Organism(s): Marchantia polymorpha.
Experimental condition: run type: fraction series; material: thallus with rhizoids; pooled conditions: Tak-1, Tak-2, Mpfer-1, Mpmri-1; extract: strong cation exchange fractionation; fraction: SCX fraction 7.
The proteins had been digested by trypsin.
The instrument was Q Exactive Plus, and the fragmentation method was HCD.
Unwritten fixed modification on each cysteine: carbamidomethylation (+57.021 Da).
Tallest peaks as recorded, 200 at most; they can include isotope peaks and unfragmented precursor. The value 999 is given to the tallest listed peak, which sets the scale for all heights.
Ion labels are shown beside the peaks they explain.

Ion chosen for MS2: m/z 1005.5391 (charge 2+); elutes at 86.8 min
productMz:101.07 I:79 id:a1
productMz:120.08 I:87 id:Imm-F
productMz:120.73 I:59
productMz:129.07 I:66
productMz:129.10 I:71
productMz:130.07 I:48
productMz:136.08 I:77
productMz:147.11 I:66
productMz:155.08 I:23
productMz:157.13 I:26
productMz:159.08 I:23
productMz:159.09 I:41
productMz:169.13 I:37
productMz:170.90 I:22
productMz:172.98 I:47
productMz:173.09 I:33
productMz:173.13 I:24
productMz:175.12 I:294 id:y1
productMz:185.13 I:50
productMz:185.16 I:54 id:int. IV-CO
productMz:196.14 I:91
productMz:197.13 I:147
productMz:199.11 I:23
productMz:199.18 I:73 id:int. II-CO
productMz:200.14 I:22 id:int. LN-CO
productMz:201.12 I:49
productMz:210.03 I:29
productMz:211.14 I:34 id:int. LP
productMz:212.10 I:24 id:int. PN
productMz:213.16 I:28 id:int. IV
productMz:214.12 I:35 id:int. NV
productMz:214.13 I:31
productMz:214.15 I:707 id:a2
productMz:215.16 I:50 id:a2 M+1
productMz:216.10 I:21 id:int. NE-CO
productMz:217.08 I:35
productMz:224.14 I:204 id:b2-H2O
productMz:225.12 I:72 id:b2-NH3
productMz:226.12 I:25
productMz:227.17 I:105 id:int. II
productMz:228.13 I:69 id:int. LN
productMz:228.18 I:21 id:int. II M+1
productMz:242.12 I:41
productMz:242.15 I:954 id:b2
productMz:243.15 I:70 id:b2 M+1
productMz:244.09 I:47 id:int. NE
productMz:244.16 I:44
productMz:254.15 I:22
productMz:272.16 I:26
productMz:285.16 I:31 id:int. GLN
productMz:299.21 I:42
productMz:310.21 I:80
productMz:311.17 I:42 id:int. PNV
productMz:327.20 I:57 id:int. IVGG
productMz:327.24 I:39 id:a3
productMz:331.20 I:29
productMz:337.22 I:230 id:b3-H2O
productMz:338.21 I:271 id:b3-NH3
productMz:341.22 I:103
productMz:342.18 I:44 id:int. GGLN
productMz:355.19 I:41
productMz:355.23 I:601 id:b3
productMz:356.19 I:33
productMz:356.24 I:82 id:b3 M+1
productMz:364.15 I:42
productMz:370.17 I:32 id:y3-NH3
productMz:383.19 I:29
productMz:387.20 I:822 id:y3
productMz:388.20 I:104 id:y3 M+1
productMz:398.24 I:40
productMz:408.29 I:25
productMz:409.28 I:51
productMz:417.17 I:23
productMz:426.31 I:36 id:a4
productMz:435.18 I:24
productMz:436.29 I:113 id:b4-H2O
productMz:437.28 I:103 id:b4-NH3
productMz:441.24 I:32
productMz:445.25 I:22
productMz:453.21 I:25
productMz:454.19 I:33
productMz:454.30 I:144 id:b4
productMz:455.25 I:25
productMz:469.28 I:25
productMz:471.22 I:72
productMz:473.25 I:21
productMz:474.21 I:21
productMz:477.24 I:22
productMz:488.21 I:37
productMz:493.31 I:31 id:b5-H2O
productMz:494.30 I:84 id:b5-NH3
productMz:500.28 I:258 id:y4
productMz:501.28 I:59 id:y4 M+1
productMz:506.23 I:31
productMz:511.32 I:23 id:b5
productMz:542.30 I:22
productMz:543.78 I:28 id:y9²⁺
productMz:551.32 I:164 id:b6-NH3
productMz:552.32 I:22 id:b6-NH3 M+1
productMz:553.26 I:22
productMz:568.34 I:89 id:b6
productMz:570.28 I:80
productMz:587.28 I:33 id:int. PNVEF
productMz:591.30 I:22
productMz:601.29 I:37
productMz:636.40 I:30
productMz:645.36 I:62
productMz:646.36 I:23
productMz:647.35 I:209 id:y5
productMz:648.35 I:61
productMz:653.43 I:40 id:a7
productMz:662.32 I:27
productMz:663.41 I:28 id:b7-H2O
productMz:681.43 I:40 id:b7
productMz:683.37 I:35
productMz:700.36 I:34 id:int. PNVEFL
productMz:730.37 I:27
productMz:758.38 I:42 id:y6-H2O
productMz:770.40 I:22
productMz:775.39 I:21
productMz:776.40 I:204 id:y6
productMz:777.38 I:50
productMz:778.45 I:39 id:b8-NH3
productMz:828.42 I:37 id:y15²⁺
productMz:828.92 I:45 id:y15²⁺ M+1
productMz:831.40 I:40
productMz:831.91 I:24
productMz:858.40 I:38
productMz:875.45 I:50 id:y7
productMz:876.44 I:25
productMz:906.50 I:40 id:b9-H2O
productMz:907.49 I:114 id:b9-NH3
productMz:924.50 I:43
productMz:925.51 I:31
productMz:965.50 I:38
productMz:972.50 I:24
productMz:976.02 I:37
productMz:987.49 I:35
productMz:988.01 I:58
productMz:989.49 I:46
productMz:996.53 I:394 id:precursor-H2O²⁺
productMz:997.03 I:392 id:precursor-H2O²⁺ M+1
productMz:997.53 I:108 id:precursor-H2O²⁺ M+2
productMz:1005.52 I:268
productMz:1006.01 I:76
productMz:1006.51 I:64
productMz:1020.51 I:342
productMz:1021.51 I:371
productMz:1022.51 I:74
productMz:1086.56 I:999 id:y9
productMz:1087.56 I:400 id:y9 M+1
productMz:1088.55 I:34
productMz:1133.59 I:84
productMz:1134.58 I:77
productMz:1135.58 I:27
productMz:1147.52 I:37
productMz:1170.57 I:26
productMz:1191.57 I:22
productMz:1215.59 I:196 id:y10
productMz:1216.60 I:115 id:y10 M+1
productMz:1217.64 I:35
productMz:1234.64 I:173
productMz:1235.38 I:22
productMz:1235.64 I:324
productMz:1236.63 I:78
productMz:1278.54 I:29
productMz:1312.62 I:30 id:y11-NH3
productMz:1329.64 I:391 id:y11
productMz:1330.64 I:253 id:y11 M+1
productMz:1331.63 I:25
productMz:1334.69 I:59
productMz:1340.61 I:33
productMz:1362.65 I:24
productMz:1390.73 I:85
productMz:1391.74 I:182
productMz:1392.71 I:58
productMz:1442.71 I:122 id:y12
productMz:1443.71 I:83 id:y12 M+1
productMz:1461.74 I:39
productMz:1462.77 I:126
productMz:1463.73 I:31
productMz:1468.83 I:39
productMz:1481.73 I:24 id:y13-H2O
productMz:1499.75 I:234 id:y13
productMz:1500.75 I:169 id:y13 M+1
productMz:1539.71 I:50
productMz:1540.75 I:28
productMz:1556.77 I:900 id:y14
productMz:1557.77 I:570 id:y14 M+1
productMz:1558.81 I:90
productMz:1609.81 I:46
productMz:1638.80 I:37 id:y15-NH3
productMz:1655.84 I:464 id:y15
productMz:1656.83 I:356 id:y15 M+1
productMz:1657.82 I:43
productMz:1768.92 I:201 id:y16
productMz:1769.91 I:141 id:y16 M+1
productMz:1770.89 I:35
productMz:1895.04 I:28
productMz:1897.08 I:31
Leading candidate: QIIVGGLNEPNVEFLPDR
Reliability: 99%
Modifications: none | Precursor error: +2.7 ppm | Share of listed intensity explained: 69% | Precursor neutral mass: 2009.064 Da